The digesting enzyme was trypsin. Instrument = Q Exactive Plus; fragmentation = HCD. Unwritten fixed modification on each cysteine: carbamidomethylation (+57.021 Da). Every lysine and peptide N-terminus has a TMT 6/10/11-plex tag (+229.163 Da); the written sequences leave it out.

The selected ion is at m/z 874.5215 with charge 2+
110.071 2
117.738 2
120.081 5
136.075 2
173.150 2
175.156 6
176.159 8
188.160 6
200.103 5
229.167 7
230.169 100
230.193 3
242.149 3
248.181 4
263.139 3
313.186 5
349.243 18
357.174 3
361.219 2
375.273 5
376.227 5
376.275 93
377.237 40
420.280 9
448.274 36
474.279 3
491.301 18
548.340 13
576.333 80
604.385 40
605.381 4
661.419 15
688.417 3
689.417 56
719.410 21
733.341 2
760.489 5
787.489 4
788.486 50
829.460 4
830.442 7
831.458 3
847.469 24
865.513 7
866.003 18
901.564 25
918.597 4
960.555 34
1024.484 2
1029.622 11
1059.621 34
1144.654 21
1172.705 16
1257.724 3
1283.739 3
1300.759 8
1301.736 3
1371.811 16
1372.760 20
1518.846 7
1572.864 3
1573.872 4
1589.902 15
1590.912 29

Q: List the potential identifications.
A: FAQIVLQDLDK
Conf.: 99%

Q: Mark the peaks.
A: Imm-F = 120.08, int AQ = 200.10, whole tag = 230.17, int QI = 242.15, int AQI = 313.19, a1 = 349.24, int LQD = 357.17, y1 = 376.28, b1 = 377.24, a2 = 420.28, b2 = 448.27, y2-NH3 = 474.28, y2 = 491.30, a3 = 548.34, b3 = 576.33, y3 = 604.39, a4 = 661.42, b4 = 689.42, y4 = 719.41, a5 = 760.49, b5 = 788.49, y5-H2O = 829.46, y5-NH3 = 830.44, y5 = 847.47, p-H2O++ = 865.51, p-NH3++ = 866.00, b6 = 901.56, y6 = 960.56, b7 = 1029.62, y7 = 1059.62, b8 = 1144.65, y8 = 1172.71, b9 = 1257.72, y9-NH3 = 1283.74, y9 = 1300.76, y10 = 1371.81, b10 = 1372.76

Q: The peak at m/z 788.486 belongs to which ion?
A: The ion at m/z 788.486 is b5, corresponding to the first 5 residues (FAQIV), charge 1+.

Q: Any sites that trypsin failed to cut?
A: No, none.

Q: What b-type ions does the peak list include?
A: b1, b2, b3, b4, b5, b6, b7, b8, b9 and b10.

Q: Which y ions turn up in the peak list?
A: y1, y2, y3, y4, y5, y6, y7, y8, y9 and y10.